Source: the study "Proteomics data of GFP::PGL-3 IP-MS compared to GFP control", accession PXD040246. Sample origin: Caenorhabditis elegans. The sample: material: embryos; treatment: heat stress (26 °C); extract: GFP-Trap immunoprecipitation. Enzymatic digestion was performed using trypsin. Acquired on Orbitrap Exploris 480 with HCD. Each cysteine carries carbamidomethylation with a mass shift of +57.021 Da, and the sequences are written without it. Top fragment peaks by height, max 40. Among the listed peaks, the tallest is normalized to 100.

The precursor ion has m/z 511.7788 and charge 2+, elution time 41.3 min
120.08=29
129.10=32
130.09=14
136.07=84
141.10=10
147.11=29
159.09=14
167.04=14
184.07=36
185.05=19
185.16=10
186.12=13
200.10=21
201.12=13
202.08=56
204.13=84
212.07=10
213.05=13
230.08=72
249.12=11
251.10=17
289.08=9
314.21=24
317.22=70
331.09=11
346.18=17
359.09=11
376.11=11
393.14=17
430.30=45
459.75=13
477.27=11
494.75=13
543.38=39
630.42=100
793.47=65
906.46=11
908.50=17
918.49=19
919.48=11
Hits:
1. NDYSLLLGK (0.99)
Elemental formula: C46H75N11O15
Calculated mass: 1021.5444 Da
Intensity explained: 75%
Cleavages seen: 8 of 8
Source protein: glutamate--tRNA ligase (ears-1, Q23315)
Position in protein: 97-105
Organism: Caenorhabditis elegans
Measured neutral mass: 1021.543 Da
Fragment ions: 630.42 [y6], 136.07 [imm. Y], 204.13 [y2], 230.08 [b2], 317.22 [y3], 793.47 [y7], 202.08 [a2], 430.30 [y4], 543.38 [y5], 129.10 [y1-H2O], 147.11 [y1], 314.21 [int SLL], 393.14 [b3], 908.50 [y8], 251.10 [int YS], 130.09 [y1-NH3], 186.12 [y2-H2O], 213.05 [b2-NH3], 201.12 [int SL], 376.11 [b3-NH3], 477.27 [int YSLL], 212.07 [b2-H2O]